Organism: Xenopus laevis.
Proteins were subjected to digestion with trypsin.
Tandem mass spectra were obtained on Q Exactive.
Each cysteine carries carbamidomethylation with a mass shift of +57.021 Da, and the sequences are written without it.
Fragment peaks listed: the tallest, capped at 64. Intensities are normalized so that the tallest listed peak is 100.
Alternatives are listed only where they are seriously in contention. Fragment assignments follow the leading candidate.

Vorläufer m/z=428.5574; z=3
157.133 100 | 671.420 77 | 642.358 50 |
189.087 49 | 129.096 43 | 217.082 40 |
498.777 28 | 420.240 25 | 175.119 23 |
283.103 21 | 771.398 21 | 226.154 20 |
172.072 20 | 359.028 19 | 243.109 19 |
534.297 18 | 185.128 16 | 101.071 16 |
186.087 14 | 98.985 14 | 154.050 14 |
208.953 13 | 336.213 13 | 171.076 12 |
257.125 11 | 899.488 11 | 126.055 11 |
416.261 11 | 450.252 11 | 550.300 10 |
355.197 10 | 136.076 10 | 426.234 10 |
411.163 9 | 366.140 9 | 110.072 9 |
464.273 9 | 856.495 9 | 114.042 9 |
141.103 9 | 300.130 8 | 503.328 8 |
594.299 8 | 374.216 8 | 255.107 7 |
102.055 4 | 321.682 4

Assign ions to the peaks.
175.119 y1 | 416.261 y3 | 642.358 y5 | 321.682 y5++ | 771.398 y6 | 899.488 y7 | 450.252 y7++ | 498.777 y8++ | 534.297 y9++ | 217.082 b2 | 189.087 a2 | 355.197 internal-PKE | 426.234 internal-EAPK | 101.071 immonium Q | 102.055 immonium E

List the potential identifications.
SEAPKEPEQLR
How sure: confident

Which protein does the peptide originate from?
Heterogeneous nuclear ribonucleoprotein A1 S homeolog (hnrnpa1.S, Q7ZX33), residues 4 to 14; it is shared, with other genes numbering 1.

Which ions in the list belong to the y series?
y1, y3, y5, y6, y7, y8 and y9.

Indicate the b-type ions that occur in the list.
b2.

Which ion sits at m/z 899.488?
The annotation at m/z 899.488 is y7, which stands for the last 7 residues (KEPEQLR), charge 1+.